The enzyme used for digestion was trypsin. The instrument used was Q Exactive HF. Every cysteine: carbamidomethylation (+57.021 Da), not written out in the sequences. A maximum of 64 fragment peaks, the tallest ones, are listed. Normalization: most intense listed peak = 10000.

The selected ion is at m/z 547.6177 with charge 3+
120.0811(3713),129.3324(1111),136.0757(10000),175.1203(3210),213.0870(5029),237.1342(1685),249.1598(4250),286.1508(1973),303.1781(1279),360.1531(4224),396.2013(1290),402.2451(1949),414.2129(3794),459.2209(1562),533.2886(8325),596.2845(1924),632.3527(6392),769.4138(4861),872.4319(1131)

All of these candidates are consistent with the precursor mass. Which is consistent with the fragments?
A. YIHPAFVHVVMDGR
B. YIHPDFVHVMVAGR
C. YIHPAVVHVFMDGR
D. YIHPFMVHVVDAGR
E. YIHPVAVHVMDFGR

Choice B (YIHPDFVHVMVAGR). Series b and y, matched ions: 2 for A, 8 for B, 2 for C, 3 for D and 2 for E.

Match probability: 99%
Peak labels:
F immonium: 120.0811
Y immonium: 136.0757
y1: 175.1203
internal PD: 213.0870
internal VH: 237.1342
a2: 249.1598
y3-NH3: 286.1508
y3: 303.1781
internal PDF: 360.1531
b3-H2O: 396.2013
y4: 402.2451
b3: 414.2129
internal PDFV: 459.2209
y5: 533.2886
internal PDFVH: 596.2845
y6: 632.3527
y7: 769.4138
b7: 872.4319